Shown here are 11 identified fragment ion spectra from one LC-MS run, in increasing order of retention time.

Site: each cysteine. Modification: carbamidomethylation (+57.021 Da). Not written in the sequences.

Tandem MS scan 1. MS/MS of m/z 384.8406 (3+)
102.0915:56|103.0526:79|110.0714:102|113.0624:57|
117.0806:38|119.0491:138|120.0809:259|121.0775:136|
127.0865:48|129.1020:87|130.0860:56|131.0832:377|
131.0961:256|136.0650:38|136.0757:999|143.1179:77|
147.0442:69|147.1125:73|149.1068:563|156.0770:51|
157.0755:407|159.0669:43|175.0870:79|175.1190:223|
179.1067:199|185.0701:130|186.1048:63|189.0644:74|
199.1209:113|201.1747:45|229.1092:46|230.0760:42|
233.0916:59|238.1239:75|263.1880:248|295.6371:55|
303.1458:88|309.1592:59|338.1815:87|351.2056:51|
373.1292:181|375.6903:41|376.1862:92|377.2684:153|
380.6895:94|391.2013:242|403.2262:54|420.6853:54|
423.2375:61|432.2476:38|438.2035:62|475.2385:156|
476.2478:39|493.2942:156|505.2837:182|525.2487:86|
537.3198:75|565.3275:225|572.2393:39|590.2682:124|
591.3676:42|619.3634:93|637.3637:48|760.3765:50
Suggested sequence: YNDGLDHYR
Est. probability: 0.99
Not ruled out: -
Formula: C50H69N15O17
Intensity explained: 25%
Cleavages seen: 6 of 8
Fragment ions: 175.1190 is y1 +R; 338.1815 is y2 +Y; 475.2385 is y3 +H; 238.1239 is y3++; 590.2682 is y4 +D; 295.6371 is y4++; 760.3765 is y6 +GL; 380.6895 is y6++; 438.2035 is y7++ +D; 110.0714 is Imm-H; 136.0757 is Imm-Y

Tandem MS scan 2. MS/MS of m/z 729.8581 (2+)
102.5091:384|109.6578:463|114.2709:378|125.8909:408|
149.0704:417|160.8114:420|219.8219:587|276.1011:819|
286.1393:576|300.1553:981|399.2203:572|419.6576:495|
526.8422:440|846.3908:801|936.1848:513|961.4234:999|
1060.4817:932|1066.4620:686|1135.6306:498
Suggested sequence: IGEVVDGPGNSADTK
Est. probability: 0.90
Not ruled out: -
Formula: C60H99N17O25
Intensity explained: 43%
Cleavages seen: 4 of 14
Fragment ions: 846.3908 is y9; 961.4234 is y10 +D; 1060.4817 is y11 +V; 300.1553 is b3 +IGE; 399.2203 is b4 +V; 286.1393 is internal GEV

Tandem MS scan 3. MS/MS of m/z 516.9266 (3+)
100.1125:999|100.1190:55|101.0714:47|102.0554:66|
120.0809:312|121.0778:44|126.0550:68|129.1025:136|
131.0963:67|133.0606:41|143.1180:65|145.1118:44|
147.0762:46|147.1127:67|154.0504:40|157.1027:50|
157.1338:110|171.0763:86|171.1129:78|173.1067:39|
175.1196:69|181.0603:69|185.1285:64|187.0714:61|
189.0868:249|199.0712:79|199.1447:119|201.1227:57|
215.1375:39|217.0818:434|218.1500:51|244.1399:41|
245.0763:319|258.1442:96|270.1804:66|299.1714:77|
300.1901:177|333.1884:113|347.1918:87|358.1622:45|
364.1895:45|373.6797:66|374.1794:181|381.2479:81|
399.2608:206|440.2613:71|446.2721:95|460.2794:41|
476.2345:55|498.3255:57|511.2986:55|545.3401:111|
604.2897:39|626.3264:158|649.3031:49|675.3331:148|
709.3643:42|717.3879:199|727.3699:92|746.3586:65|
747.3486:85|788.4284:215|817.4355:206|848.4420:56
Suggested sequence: RSPVADTFAQEEAK
Est. probability: 0.99
Not ruled out: -
Formula: C66H105N19O24
Intensity explained: 22%
Cleavages seen: 11 of 13
Fragment ions: 147.1127 is y1 +K; 218.1500 is y2 +A; 347.1918 is y3 +E; 476.2345 is y4 +E; 604.2897 is y5 +Q; 675.3331 is y6 +A; 244.1399 is b2 +RS; 440.2613 is b4 +PV; 511.2986 is b5 +A; 626.3264 is b6 +D; 727.3699 is b7 +T; 364.1895 is b7++; 129.1025 is y1-H2O; 201.1227 is y2-NH3; 709.3643 is b7-H2O; 101.0714 is Imm-Q; 102.0554 is Imm-E; 120.0809 is Imm-F

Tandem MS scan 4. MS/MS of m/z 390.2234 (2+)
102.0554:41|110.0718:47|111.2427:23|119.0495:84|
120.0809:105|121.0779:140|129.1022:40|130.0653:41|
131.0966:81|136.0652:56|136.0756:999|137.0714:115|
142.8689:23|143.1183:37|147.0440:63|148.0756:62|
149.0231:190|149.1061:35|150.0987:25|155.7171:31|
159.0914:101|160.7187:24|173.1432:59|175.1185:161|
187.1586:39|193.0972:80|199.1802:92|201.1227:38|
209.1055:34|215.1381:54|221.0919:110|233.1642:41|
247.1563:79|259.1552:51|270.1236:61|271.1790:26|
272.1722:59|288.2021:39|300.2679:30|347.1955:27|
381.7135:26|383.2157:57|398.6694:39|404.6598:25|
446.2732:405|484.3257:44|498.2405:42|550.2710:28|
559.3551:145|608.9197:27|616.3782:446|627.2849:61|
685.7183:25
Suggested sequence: YGIGTLR
Est. probability: 0.99
Not ruled out: -
Formula: C35H58N10O10
Intensity explained: 52%
Cleavages seen: 5 of 6
Fragment ions: 175.1185 is y1 +R; 288.2021 is y2 +L; 446.2732 is y4 +GT; 559.3551 is y5 +I; 616.3782 is y6 +G; 221.0919 is b2 +YG; 271.1790 is y2-NH3; 193.0972 is a2; 381.7135 is precursor-NH3++; 215.1381 is internal TL; 136.0756 is Imm-Y

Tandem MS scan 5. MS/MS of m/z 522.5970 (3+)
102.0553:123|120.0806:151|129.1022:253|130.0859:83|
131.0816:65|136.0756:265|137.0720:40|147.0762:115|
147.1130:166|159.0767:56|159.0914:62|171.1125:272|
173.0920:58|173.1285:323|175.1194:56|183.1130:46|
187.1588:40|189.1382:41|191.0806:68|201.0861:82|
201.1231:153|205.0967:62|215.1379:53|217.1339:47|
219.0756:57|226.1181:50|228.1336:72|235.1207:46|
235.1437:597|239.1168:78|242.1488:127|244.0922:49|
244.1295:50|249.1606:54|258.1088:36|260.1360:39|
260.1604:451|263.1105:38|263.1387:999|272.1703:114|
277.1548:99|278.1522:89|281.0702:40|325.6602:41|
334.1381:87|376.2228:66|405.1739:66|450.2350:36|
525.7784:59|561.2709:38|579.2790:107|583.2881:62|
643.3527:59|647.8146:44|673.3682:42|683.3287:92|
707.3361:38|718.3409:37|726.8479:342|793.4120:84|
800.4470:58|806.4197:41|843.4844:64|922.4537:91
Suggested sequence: ISAEDKETIETAMK
Est. probability: 0.99
Not ruled out: -
Formula: C65H112N16O26S
Intensity explained: 30%
Cleavages seen: 11 of 13
Fragment ions: 147.1130 is y1 +K; 278.1522 is y2 +M; 450.2350 is y4 +TA; 579.2790 is y5 +E; 793.4120 is y7 +TI; 922.4537 is y8 +E; 525.7784 is y9++ +K; 583.2881 is y10++ +D; 647.8146 is y11++ +E; 683.3287 is y12++ +A; 726.8479 is y13++ +S; 201.1231 is b2 +IS; 129.1022 is y1-H2O; 130.0859 is y1-NH3; 561.2709 is y5-H2O; 718.3409 is y13-NH3++; 183.1130 is b2-H2O; 173.1285 is a2; 102.0553 is Imm-E

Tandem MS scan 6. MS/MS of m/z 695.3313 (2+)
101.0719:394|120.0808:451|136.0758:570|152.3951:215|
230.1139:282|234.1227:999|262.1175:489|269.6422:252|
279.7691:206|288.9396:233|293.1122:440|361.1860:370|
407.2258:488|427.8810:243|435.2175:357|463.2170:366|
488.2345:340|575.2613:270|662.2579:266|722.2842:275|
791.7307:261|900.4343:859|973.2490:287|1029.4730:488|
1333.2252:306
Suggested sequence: NFVEPEVSPEDK
Est. probability: 0.90
Not ruled out: -
Formula: C61H92N14O23
Intensity explained: 44%
Cleavages seen: 5 of 11
Fragment ions: 488.2345 is y4; 575.2613 is y5 +S; 900.4343 is y8 +PEV; 1029.4730 is y9 +E; 262.1175 is b2 +NF; 361.1860 is b3 +V; 234.1227 is a2; 120.0808 is Imm-F

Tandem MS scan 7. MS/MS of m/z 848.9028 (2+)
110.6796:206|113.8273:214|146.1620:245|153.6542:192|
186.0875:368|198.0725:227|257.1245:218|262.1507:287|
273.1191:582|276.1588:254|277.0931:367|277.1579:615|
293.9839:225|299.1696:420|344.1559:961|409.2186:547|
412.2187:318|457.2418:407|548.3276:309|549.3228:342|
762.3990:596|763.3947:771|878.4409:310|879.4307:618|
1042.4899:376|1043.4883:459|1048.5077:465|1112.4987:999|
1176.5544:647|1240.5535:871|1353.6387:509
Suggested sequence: SANALQANM(ox)ELEFSR
Est. probability: 0.90
Not ruled out: -
Formula: C70H113N21O26S
Intensity explained: 50%
Cleavages seen: 6 of 14
Fragment ions: 262.1507 is y2 +SR; 409.2186 is y3 +F; 1112.4987 is y9; 1240.5535 is y10 +Q; 1353.6387 is y11 +L; 273.1191 is b3 +SAN; 344.1559 is b4 +A; 457.2418 is b5 +L; 1048.5077 is y9-CH4SO; 1176.5544 is y10-CH4SO; 257.1245 is internal ANA; 299.1696 is internal NAL

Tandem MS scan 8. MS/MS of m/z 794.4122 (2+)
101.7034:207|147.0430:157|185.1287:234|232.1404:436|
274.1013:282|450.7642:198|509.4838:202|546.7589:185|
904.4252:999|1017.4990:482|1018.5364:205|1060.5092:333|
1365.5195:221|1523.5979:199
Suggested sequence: IASEGLIGSYIHDGR
Est. probability: 0.90
Not ruled out: -
Formula: C69H110N20O23
Intensity explained: 56%
Cleavages seen: 4 of 14
Fragment ions: 232.1404 is y2 +GR; 904.4252 is y8; 1017.4990 is y9 +I; 185.1287 is b2 +IA; 274.1013 is internal SEG

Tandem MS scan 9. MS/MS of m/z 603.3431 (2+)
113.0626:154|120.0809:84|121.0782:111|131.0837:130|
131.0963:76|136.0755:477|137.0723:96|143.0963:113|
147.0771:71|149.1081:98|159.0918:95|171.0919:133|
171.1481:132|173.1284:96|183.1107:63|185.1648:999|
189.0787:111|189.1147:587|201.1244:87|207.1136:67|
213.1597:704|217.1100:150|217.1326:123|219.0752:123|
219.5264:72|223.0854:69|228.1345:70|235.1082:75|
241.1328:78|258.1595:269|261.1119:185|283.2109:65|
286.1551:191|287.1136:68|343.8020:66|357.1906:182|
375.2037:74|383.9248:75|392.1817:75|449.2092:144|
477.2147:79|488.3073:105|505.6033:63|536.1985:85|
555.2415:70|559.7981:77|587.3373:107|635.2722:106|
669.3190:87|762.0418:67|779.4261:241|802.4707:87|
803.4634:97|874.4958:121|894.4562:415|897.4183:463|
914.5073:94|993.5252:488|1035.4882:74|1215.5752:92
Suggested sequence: IVVDGAYEVIK
Est. probability: 0.90
Not ruled out: -
Formula: C56H92N12O17
Intensity explained: 36%
Cleavages seen: 4 of 10
Fragment ions: 488.3073 is y4; 779.4261 is y7 +GAY; 894.4562 is y8 +D; 993.5252 is y9 +V; 213.1597 is b2 +IV; 185.1648 is a2; 392.1817 is internal YEV; 136.0755 is Imm-Y

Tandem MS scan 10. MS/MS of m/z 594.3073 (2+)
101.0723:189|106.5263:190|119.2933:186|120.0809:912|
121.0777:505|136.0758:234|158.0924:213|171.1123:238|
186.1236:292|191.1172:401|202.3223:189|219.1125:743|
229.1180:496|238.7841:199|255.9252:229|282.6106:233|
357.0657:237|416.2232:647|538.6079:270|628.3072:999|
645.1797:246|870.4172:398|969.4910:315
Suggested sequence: FAVELPDGPSR
Est. probability: 0.90
Not ruled out: -
Formula: C53H82N14O17
Intensity explained: 63%
Cleavages seen: 4 of 10
Fragment ions: 416.2232 is y4; 628.3072 is y6 +PD; 870.4172 is y8 +EL; 969.4910 is y9 +V; 219.1125 is b2 +FA; 158.0924 is y1-NH3; 191.1172 is a2; 171.1123 is internal AV; 229.1180 is internal VE; 120.0809 is Imm-F

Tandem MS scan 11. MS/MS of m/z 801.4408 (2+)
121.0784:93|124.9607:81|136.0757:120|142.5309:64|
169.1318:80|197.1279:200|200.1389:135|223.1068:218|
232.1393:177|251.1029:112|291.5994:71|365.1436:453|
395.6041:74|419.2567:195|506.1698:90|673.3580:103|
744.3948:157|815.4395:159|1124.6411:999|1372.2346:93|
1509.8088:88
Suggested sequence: SYNIPVIAAGGIVDGR
Est. probability: 0.90
Not ruled out: -
Formula: C71H116N20O22
Intensity explained: 74%
Cleavages seen: 7 of 15
Fragment ions: 232.1393 is y2 +GR; 673.3580 is y7; 744.3948 is y8 +A; 815.4395 is y9 +A; 1124.6411 is y12 +PVI; 251.1029 is b2 +SY; 365.1436 is b3 +N; 223.1068 is a2; 169.1318 is internal PV-CO; 197.1279 is internal PV; 136.0757 is Imm-Y

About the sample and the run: In terms of species, the sample is from Physcomitrium patens. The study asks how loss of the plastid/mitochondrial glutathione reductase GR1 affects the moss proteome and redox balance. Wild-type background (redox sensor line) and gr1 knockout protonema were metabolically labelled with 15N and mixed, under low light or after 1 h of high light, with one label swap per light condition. Experimental condition: material: protonema; treatment: high light; time: 1 h; mixed genotypes: wild type background (plastid roGFP2 sensor line) and gr1 knockout. The protease used was trypsin. Instrument used: Q Exactive. Fragmentation used: HCD.